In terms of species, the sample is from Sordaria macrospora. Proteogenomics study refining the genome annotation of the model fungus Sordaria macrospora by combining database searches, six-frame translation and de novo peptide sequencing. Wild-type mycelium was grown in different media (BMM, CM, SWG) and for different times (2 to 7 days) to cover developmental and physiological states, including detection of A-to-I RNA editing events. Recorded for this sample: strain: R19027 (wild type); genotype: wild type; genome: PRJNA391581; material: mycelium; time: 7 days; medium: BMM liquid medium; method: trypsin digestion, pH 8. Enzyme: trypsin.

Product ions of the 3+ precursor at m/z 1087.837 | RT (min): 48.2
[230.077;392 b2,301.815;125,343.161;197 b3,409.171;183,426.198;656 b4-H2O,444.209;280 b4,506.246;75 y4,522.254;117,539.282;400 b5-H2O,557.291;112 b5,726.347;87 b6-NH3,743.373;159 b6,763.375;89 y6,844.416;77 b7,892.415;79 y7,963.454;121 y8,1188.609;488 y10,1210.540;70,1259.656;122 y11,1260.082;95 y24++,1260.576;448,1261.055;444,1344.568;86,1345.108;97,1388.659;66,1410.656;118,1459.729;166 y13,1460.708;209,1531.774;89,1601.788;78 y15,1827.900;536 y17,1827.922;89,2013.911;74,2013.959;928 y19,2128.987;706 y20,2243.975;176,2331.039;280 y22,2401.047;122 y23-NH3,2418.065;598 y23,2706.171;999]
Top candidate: DNLTLWTSSDN[Deamidated]GEPEAAAEAPKAEEKTEEK, probability 90%
Modifications: deamidation on N11
Elemental formula: C137H213N35O57
Explained intensity: 67%
Bonds covered: 18 of 29
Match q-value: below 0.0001
From protein: 14-3-3 domain-containing protein (SMACR_04577, A0A8S9A2I6)
Position in protein: 206-235
Organism: Sordaria macrospora
Neutral mass: 3260.489 Da
Order not fixed by the main ion series: D1-N2, S9-D10, G12-E13, P14-E15, A18-E19, P21-K22, E25-K26, T27-K30